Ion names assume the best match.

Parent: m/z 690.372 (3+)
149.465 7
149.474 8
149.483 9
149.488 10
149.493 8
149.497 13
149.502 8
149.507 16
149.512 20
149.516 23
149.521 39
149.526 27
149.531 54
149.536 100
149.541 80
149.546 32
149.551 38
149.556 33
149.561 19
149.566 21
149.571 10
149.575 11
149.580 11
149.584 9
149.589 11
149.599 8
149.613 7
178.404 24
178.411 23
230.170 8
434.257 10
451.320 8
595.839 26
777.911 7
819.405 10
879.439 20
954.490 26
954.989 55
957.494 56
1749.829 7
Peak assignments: none made
Call: unassigned

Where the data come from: The material is from Homo sapiens. Peptides were generated by digestion with trypsin. Fragment spectra were generated by HCD and measured on Orbitrap Fusion Lumos.